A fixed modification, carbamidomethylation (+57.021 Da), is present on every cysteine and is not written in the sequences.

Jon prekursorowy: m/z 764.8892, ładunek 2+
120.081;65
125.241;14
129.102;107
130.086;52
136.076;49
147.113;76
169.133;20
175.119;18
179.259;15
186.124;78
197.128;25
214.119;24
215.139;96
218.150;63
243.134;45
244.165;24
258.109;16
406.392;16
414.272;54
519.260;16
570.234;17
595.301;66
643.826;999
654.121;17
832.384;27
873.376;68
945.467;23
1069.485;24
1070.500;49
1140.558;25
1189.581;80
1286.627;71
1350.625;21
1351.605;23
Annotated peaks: 147.113 -> y1, 218.150 -> y2, 414.272 -> y4, 832.384 -> y7, 945.467 -> y8, 1189.581 -> y10, 595.301 -> y10^2, 1286.627 -> y11, 643.826 -> y11^2, 243.134 -> b2, 129.102 -> y1-H2O, 130.086 -> y1-NH3, 215.139 -> a2, 169.133 -> internal PV-CO, 197.128 -> internal PV, 120.081 -> Imm-F
Rank 1: EIPPFICEEPVAK
Match probability: 0.99
PTMs: only the fixed ones | Molecular formula: C70H109N15O21S | Theoretical neutral mass: 1527.7643 Da | Error: -0.3 ppm | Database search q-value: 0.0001 | Taxon: Homo sapiens | Order not shown by the fragments: E1-I2, P4-F5, C7-E9, P10-V11

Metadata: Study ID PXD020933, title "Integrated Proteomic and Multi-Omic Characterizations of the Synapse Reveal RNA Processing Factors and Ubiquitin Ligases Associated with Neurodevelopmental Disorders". The study covers Homo sapiens and Mus musculus. Conditions of this sample: material: fetal cortex; time: third trimester; extract: postsynaptic density fraction. The protein sample was treated with trypsin for digestion. How were the spectra acquired? On Q Exactive, using HCD.